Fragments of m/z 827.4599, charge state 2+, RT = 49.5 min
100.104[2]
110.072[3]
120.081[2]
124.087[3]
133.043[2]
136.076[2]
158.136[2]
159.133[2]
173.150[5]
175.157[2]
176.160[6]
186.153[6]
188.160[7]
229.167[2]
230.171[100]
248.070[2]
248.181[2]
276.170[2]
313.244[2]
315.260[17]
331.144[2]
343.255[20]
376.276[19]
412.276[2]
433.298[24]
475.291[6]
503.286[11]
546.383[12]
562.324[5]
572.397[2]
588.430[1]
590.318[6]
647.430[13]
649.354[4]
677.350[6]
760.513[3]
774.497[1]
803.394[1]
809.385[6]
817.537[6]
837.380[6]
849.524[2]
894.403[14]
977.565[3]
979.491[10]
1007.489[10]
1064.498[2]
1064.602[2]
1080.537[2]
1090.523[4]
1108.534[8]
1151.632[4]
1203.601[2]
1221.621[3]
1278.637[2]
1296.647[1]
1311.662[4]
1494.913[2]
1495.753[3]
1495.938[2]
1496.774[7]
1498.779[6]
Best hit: (tmt)-LC(cam)SSC(cam)GLTLGK(tmt) - 99%
Modified residues: a TMT 6/10/11-plex tag on the N-terminus, carbamidomethylation on C2, carbamidomethylation on C5 and a TMT 6/10/11-plex tag on K11 | Molecular formula: C64[13C]8H126N16[15N]2O21S2 | Calculated mass: 1652.8995 Da | Precursor error: +3.4 ppm | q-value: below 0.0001 | Protein match: LIM and calponin homology domains-containing protein 1 (Limch1, Q3UH68) | Protein positions: 986-996 | Organism: Mus musculus | Measured neutral mass: 1652.905 Da | Stretches of unproven order: none
Fragment ions: y(1)+ 376.276, y(2)+ 433.298, y(3)+ 546.383, y(4)+ 647.430, y(5)+ 760.513, y(6)+ 817.537, y(7)+ 977.565, y(8)+ 1064.602, y(9)+ 1151.632, y(10)+ 1311.662, b(1)+ 343.255, b(2)+ 503.286, b(3)+ 590.318, b(4)+ 677.350, b(5)+ 837.380, b(6)+ 894.403, b(7)+ 1007.489, b(8)+ 1108.534, b(9)+ 1221.621, b(10)+ 1278.637, b(8)-H2O+ 1090.523, b(9)-H2O+ 1203.601, a(1)+ 315.260, a(2)+ 475.291, a(3)+ 562.324, a(4)+ 649.354, a(5)+ 809.385, a(7)+ 979.491, a(8)+ 1080.537, internal C(cam)S 248.070, internal C(cam)GL 331.144, C(cam) immonium 133.043, tag ion 230.171

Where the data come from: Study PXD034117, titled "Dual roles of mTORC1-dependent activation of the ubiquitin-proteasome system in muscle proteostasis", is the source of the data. Organism of origin: Mus musculus. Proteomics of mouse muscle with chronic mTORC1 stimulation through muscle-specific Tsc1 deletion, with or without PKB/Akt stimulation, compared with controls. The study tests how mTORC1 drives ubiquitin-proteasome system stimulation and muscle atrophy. Experimental condition: material: skeletal muscle. The protein sample was treated with trypsin for digestion. Spectra from Q Exactive HF.